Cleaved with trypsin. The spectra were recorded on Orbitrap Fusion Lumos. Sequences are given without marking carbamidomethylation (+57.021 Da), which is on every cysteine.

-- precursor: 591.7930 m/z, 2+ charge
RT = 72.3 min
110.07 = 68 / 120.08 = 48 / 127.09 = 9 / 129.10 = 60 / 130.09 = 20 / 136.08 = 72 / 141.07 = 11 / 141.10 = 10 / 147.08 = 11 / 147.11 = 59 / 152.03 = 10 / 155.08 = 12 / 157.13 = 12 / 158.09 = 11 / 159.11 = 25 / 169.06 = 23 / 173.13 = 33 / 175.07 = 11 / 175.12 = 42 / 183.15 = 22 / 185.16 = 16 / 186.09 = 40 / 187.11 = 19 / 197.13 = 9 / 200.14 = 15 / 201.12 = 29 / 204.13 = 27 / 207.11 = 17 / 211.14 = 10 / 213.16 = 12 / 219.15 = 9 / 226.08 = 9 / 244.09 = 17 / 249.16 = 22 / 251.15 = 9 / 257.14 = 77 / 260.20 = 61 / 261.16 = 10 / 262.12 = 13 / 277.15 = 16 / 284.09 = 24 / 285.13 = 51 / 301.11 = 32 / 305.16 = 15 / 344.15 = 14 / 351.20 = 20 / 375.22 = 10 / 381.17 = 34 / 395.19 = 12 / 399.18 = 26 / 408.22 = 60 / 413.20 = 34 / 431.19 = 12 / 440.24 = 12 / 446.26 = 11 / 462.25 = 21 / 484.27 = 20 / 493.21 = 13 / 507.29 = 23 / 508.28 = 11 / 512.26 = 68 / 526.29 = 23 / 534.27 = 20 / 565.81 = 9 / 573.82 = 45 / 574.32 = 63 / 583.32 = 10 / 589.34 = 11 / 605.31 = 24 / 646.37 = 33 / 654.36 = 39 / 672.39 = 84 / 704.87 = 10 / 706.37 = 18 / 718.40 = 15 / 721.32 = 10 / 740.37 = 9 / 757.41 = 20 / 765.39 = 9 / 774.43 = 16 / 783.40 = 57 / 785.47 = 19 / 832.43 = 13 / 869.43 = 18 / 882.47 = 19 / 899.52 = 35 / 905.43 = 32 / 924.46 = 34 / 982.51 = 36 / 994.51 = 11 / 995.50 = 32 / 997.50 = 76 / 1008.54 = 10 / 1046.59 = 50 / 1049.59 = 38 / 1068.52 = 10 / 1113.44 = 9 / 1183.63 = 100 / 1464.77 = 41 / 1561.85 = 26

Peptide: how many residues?
Residue count: 11.

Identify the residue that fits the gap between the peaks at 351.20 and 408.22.
That is a gap of 57.02, so it matches glycine (G) (residue mass 57.02).

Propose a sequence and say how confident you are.
GQDVEFVGFGK
Certainty: almost certain

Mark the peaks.
120.08 -> imm. F | 129.10 -> y(1)-H2O | 130.09 -> y(1)-NH3 | 147.11 -> y(1) | 158.09 -> a(2) | 169.06 -> b(2)-NH3 | 186.09 -> b(2) | 187.11 -> y(2)-NH3 | 204.13 -> y(2) | 262.12 -> int(GFG) | 284.09 -> b(3)-NH3 | 301.11 -> b(3) | 344.15 -> int(DVE) | 351.20 -> y(3) | 408.22 -> y(4) | 507.29 -> y(5) | 654.36 -> y(6) | 765.39 -> y(7)-H2O | 783.40 -> y(7) | 882.47 -> y(8) | 997.50 -> y(9)

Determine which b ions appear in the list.
b2 and b3.

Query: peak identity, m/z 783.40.
Assignment for m/z 783.40: y(7), i.e. the last 7 residues (EFVGFGK), charge 1+.

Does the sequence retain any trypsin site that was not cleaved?
The peptide contains none.